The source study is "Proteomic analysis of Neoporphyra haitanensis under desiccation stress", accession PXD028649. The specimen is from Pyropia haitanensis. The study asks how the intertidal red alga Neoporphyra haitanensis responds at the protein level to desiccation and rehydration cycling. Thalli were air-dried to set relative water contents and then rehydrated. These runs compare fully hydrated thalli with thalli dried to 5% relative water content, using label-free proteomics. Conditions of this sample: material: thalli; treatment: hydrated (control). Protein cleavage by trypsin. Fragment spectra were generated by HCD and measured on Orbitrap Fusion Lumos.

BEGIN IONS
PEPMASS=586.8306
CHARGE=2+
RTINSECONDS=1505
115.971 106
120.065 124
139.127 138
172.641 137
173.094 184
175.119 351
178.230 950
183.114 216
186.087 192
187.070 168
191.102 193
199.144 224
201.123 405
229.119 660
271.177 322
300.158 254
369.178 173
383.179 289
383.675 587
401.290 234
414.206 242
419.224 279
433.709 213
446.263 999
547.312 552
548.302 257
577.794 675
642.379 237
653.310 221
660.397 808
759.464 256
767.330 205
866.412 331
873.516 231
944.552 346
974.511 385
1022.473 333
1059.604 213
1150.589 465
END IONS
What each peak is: {"y4": 446.26, "y5 +T": 547.31, "y6 +L": 660.40, "y7 +V": 759.46, "y8 +N": 873.52, "y9 +A": 944.55, "b2 +LD": 229.12, "b3 +A": 300.16, "b4 +N": 414.21, "y6-18": 642.38, "a2": 201.12}
Likeliest peptide: LDANVLTPTTK, probability 99%
Modified residues: none; Chemical formula: C51H89N13O18; Calculated mass: 1171.6449 Da; Matched intensity: 38%; Cleavages seen: 6 of 10; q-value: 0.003; From protein: Uncharacterized protein (I4F81_010944, A0ACC3CE50); Location: 382-392